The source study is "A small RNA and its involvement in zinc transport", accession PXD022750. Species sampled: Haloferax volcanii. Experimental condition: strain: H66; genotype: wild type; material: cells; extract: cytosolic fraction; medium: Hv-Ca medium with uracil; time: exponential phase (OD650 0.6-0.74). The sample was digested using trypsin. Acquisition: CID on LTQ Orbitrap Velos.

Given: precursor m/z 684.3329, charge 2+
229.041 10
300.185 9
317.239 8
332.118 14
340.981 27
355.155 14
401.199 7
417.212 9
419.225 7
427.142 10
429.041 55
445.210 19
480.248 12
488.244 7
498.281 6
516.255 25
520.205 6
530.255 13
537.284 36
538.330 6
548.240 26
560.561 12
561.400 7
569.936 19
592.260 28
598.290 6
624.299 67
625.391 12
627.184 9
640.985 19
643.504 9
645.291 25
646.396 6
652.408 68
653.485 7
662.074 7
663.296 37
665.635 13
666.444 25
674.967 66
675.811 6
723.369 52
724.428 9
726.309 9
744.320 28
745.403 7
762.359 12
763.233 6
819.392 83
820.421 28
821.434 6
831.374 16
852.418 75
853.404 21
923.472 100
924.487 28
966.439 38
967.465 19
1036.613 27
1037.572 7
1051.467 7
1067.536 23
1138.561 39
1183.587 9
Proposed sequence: SPM[Oxidation]IAEVSGYAAR
Confidence in the match: 99%
Elemental formula: C58H94N16O20S
Explained intensity: 35%
Organism: Haloferax volcanii
Observed mass: 1366.651 Da
Residues whose order the peaks leave open: S1-P2, A11-R13
Annotated peaks:
y4+: 480.25
y5+: 537.28
y6+: 624.30
y7+: 723.37
y8+: 852.42
y9+: 923.47
y11+: 1183.59
b3+: 332.12
b4+: 445.21
b5+: 516.26
b6+: 645.29
b8+: 831.37
b10+: 1051.47
a4+: 417.21
precursor-NH3++: 675.81
y9+ M+1: 924.49